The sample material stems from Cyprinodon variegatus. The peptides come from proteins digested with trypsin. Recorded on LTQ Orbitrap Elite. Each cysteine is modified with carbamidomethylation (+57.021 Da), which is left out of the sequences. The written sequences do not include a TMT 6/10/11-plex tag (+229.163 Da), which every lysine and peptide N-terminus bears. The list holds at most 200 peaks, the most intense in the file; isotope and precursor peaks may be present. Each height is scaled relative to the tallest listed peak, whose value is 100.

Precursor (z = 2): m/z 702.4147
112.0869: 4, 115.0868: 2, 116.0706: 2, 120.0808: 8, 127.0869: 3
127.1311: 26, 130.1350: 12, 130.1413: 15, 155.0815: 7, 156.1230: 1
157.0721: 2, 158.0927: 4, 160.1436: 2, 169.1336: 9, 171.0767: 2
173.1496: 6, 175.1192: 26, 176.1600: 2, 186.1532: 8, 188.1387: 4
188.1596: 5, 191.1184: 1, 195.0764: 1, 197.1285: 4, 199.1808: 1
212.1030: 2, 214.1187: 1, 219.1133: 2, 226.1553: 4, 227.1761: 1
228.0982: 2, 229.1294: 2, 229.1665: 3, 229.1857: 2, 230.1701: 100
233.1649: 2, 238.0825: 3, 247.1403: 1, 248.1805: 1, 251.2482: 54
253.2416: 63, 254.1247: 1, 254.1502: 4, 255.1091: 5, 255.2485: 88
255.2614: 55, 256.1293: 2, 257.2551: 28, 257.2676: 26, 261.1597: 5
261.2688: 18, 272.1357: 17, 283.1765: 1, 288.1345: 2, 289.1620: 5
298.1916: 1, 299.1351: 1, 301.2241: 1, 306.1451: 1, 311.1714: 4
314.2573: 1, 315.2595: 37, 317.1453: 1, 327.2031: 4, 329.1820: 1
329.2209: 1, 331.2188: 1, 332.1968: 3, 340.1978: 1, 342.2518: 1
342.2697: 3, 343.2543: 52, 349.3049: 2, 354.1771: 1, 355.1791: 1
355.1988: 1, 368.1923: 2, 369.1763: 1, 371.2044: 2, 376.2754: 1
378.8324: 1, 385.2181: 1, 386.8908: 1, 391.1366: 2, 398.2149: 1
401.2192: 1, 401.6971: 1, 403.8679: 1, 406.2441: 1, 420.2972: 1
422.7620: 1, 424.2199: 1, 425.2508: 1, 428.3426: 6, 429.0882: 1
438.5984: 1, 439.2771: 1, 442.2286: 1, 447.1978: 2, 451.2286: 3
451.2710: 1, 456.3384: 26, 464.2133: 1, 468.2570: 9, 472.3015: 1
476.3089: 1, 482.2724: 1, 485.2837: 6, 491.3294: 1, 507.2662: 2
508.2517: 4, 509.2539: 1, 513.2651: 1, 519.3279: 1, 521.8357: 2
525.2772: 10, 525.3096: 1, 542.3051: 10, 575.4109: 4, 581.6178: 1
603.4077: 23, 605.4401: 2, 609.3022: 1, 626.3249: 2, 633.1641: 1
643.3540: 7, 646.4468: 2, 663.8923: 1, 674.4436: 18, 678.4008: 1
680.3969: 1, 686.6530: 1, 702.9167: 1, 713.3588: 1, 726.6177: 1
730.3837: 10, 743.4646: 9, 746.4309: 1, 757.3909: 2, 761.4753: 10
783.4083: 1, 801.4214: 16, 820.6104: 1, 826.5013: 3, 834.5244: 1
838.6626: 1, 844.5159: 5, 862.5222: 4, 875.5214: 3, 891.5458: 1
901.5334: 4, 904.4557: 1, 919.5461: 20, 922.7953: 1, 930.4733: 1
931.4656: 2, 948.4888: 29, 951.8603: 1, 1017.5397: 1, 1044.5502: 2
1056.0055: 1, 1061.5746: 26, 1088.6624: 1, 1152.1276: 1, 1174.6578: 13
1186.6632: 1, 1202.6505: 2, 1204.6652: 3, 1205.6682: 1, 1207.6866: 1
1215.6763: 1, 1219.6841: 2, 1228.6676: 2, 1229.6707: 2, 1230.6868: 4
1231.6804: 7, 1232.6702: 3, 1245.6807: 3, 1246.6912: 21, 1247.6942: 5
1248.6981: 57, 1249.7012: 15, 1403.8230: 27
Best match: LIFASTGPVNR (99%)
Formula: C61[13C]4H107N16[15N]O17
Monoisotopic mass: 1402.8135 Da
Intensity explained: 48%
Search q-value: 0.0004
Fragment ions: 175.1192 [y1]; 289.1620 [y2]; 485.2837 [y4]; 542.3051 [y5]; 643.3540 [y6]; 730.3837 [y7]; 801.4214 [y8]; 948.4888 [y9]; 1061.5746 [y10]; 343.2543 [b1]; 456.3384 [b2]; 603.4077 [b3]; 674.4436 [b4]; 761.4753 [b5]; 862.5222 [b6]; 919.5461 [b7]; 158.0927 [y1-NH3]; 272.1357 [y2-NH3]; 371.2044 [y3-NH3]; 468.2570 [y4-NH3]; 525.2772 [y5-NH3]; 626.3249 [y6-NH3]; 713.3588 [y7-NH3]; 783.4083 [y8-H2O]; 930.4733 [y9-H2O]; 931.4656 [y9-NH3]; 1044.5502 [y10-NH3]; 743.4646 [b5-H2O]; 844.5159 [b6-H2O]; 901.5334 [b7-H2O]; 315.2595 [a1]; 428.3426 [a2]; 575.4109 [a3]; 646.4468 [a4]; 834.5244 [a6]; 891.5458 [a7]; 1403.8230 [precursor]; 254.1502 [internal GPV]; 256.1293 [internal TGP]; 288.1345 [internal FAS-H2O]; 306.1451 [internal FAS]; 311.1714 [internal PVN]; 317.1453 [internal ASTG]; 332.1968 [internal IFA]; 355.1988 [internal TGPV]; 368.1923 [internal GPVN]; 112.0869 [imm(R-NH3)]; 120.0808 [imm(F)]; 230.1701 [cleaved tag]; 127.1311 [tag reporter]; 130.1350 [tag reporter]; 130.1413 [tag reporter]